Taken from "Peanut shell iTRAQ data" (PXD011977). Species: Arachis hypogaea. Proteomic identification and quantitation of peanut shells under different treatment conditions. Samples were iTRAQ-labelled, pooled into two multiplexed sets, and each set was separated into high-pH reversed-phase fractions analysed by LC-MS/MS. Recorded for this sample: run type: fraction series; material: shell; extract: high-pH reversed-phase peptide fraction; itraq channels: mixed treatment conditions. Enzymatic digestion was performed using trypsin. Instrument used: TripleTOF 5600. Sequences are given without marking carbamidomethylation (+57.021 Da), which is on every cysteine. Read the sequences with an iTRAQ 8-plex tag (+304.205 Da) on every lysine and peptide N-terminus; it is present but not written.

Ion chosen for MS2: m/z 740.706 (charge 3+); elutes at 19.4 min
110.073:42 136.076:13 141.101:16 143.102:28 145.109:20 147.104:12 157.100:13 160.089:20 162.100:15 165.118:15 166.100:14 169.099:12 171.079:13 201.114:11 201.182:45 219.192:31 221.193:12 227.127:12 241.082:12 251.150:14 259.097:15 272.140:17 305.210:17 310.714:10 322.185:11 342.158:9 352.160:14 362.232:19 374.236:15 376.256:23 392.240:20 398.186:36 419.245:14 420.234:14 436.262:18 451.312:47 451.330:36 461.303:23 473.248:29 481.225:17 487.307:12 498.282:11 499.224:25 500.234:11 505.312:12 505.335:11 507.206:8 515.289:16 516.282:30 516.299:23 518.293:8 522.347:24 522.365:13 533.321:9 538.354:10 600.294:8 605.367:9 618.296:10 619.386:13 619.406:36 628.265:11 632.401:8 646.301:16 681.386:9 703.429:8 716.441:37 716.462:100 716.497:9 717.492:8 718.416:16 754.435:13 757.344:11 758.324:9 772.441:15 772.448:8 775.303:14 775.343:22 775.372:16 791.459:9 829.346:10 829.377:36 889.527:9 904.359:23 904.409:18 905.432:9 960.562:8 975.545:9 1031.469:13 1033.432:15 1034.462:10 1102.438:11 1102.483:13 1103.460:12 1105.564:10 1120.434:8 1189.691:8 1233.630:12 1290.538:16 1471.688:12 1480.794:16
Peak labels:
* 473.248 = y4
* 829.377 = y8
* 1031.469 = y10 +AM
* 1102.483 = y11 +A
* 392.240 = b1 +S
* 505.335 = b2 +L
* 703.429 = b4 +PT
* 889.527 = b6 +SV
* 960.562 = b7 +A
* 1189.691 = b10 +SAA
* 272.140 = y2-NH3
* 772.448 = b5-H2O
* 305.210 = tag ion
Assignment: SLPTSVASAAAMPGSDSPNR, probability 0.90
Mods: only the fixed ones
Molecular formula: C85[13C]7H154N27[15N]O33S
Backbone bonds with an ion: 9 of 19
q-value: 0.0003
Protein: Alanine--tRNA ligase (Ahy_A03g016492, A0A445E3E5)
Protein's organism: Arachis hypogaea
Residues whose order the peaks leave open: P3-T4, S5-V6, S8-A9, A11-M12, P13-D16, S17-R20